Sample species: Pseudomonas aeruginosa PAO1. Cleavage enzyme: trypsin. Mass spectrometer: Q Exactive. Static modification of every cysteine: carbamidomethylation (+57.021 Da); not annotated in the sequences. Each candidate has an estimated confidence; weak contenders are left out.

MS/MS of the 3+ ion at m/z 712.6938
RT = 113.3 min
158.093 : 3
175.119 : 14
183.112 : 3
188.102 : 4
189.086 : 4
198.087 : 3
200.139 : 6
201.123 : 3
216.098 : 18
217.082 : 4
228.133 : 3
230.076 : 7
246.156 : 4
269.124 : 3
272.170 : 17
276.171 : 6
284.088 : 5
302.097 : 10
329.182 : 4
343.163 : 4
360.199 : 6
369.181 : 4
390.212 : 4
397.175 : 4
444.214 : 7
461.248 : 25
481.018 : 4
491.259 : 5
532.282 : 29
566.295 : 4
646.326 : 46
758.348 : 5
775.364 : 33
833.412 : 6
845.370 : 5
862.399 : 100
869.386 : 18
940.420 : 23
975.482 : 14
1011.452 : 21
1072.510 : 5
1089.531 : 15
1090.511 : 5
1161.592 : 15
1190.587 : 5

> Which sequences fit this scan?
{"FKNTIDNLTNISENATNAR": 0.99}

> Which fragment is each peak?
175.119: y1+
246.156: y2+
360.199: y3+
461.248: y4+
532.282: y5+
646.326: y6+
775.364: y7+
862.399: y8+
975.482: y9+
1089.531: y10+
1190.587: y11+
276.171: b2+
390.212: b3+
491.259: b4+
833.412: b7+
1161.592: b10+
158.093: y1-NH3+
444.214: y4-NH3+
758.348: y7-NH3+
845.370: y8-NH3+
1072.510: y10-NH3+
183.112: internal IS-H2O
188.102: internal NT-CO
189.086: internal SE-CO
198.087: internal NT-H2O
200.139: internal NL-CO
201.123: internal IS
216.098: internal NT
217.082: internal SE
228.133: internal NL
230.076: internal DN
329.182: internal NTI
343.163: internal IDN

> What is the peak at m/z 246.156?
Ion y2+ is the peak at m/z 246.156: the last 2 residues (AR), charge 1+.